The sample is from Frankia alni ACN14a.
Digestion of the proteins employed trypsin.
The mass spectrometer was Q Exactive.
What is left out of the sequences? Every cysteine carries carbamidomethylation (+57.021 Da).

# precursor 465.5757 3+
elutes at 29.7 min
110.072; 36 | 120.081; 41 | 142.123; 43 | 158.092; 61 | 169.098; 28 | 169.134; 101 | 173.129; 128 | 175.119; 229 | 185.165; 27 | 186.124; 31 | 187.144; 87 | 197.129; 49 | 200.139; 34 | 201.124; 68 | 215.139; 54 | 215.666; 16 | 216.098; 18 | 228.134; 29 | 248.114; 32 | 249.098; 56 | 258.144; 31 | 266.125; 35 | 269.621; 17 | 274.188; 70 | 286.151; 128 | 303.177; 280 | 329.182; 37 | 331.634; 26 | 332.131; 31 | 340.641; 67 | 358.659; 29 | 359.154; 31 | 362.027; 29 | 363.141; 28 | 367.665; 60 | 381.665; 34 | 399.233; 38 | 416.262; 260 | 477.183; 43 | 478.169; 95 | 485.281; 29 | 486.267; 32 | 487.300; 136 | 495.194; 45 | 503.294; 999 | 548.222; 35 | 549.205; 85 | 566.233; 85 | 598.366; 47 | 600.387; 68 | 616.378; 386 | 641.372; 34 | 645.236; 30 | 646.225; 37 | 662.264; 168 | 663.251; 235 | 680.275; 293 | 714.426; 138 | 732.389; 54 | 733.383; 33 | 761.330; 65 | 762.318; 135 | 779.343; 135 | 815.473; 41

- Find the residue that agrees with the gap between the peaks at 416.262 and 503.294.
  The difference is 87.032, which corresponds to serine (S), residue mass 87.032.

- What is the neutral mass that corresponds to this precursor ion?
  1393.705 Da, i.e. (m/z − 1.00728) × 3.

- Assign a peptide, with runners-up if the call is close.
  {"QHNDANVLSLGAR": "99%"}

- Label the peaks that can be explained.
  y1: 175.119
y3: 303.177
y4: 416.262
y5: 503.294
y6: 616.378
b2: 266.125
b4: 495.194
b5: 566.233
b6: 680.275
b6 2+: 340.641
b7: 779.343
y1-NH3: 158.092
y3-NH3: 286.151
y4-NH3: 399.233
y5-H2O: 485.281
y5-NH3: 486.267
y6-H2O: 598.366
b2-H2O: 248.114
b2-NH3: 249.098
b3-NH3: 363.141
b4-H2O: 477.183
b4-NH3: 478.169
b5-H2O: 548.222
b5-NH3: 549.205
b6-H2O: 662.264
b6-NH3: 663.251
b6-H2O 2+: 331.634
b6-NH3 2+: 332.131
b7-H2O: 761.330
b7-NH3: 762.318
b7-NH3 2+: 381.665
int LS-CO: 173.129
int LS: 201.124
int SLG: 258.144
int SLGA: 329.182
imm. H: 110.072

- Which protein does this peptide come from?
  Ribose/galactose isomerase (FRAAL1862, Q0RPL9), residues 76 to 88.

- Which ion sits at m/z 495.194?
  m/z 495.194 is assigned as b4, that is, the first 4 residues (QHND), charge 1+.

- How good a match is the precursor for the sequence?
  Theoretical m/z 465.5760; mass error -0.7 ppm.